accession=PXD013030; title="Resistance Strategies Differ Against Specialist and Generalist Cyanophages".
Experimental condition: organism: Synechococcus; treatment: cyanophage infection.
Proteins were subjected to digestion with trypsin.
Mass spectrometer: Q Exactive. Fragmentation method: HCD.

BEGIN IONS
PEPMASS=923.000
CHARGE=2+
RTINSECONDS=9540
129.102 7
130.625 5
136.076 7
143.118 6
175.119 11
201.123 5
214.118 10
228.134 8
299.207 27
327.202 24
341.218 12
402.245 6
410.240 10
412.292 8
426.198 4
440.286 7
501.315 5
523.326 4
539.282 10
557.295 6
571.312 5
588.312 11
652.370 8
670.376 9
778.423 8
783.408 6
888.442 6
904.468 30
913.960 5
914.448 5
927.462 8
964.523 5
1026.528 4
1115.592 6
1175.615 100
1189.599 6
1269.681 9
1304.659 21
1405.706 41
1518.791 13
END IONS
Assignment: VGGIITEPNSVNYVNLR
Assignment confidence: almost certain
Modifications: none; Theoretical neutral mass: 1843.9792 Da; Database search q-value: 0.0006; Order not fixed by the main ion series: V1-G3, P8-N9, S10-V11, N12-Y13, N15-L16
Peak assignments: y1 = 175.119, y3 = 402.245, y4 = 501.315, y6 = 778.423, y8 = 964.523, y10 = 1175.615, y10++ = 588.312, y11 = 1304.659, y12 = 1405.706, y13 = 1518.791, b3 = 214.118, b4 = 327.202, b5 = 440.286, b7 = 670.376, b6-H2O = 523.326, b7-H2O = 652.370, a2 = 129.102, a4 = 299.207, a5 = 412.292, internal NL = 228.134, internal GGII = 341.218, imm(Y) = 136.076